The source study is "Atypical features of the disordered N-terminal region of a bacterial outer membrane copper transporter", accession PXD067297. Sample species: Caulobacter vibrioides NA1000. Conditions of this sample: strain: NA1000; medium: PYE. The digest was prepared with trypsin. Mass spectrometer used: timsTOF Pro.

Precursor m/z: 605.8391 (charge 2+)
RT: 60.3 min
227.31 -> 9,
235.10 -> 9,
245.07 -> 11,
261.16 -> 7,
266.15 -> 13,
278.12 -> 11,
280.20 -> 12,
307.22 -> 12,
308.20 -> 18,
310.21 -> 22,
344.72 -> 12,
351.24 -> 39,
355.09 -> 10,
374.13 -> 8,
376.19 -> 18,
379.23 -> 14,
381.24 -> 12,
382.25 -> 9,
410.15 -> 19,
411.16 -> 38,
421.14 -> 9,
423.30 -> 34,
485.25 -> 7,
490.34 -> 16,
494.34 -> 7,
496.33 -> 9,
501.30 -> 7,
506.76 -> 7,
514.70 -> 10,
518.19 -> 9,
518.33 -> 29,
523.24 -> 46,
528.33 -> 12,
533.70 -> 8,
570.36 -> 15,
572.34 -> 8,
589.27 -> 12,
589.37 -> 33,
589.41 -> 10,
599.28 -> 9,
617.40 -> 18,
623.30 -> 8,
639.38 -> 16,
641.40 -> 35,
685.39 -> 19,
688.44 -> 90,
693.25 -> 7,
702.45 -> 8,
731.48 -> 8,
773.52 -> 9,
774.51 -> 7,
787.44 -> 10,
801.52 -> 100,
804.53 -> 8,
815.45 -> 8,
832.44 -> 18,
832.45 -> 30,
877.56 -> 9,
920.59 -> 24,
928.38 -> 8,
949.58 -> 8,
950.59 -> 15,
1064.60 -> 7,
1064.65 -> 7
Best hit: APPIPIVLFDE
Probability correct: 99%
PTMs: none | Precursor mass error: -0.7 ppm | Explained intensity: 51%
Fragment annotation: y2-H2O 245.07, b3 266.15, internal PPI 308.20, a4 351.24, internal LFD 376.19, b4 379.23, y3 410.15, internal IPIV 423.30, internal PPIPI 518.33, y4 523.24, internal PIVLF 570.36, b6 589.37, internal PPIPIV 617.40, internal PIVLFD 685.39, b7 688.44, a8 773.52, b8 801.52, y7 832.45